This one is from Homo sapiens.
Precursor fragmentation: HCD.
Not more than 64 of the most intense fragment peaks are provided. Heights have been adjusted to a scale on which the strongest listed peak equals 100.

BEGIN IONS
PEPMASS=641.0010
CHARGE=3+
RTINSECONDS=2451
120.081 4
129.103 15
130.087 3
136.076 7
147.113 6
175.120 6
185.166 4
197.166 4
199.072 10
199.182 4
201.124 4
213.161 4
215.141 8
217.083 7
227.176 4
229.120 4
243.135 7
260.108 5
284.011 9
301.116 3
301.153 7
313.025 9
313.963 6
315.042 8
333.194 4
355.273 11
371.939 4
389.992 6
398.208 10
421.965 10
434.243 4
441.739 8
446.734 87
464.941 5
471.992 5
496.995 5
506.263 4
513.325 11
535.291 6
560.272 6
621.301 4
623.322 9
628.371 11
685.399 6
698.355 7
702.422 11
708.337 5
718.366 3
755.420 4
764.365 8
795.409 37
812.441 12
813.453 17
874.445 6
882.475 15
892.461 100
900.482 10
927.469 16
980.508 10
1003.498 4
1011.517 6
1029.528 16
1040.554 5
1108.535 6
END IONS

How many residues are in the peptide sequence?
17 residues long.

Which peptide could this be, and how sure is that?
  KLLSADGQSEPPYTTWK, 99%

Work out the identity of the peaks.
y1-H2O+ = 129.103; y1-NH3+ = 130.087; imm Y = 136.076; y1+ = 147.113; internal SE-H2O = 199.072; internal LL-CO = 199.182; internal LS = 201.124; internal SE = 217.083; internal LL = 227.176; internal DGQ = 301.116; y2+ = 333.194; b3+ = 355.273; y6++ = 398.208; y3+ = 434.243; b9-H2O++ = 441.739; y7++ = 446.734; b10-H2O++ = 506.263; y4+ = 535.291; internal PPYTT = 560.272; b6+ = 628.371; b7+ = 685.399; y5+ = 698.355; y6+ = 795.409; b8+ = 813.453; y7-H2O+ = 874.445; b9-H2O+ = 882.475; y7+ = 892.461; b9+ = 900.482; y8-H2O+ = 1003.498; b10-H2O+ = 1011.517; b10+ = 1029.528; y9+ = 1108.535

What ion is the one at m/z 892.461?
The peak at m/z 892.461 comes from y7+, that is, the last 7 residues (PPYTTWK), charge 1+.

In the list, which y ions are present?
y1, y2, y3, y4, y5, y6, y7 and y9.

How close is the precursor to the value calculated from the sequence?
With a calculated m/z of 640.9949, the error comes to +9.5 ppm.

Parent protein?
Nocturnin (NOCT, Q9UK39), residues 349 to 365.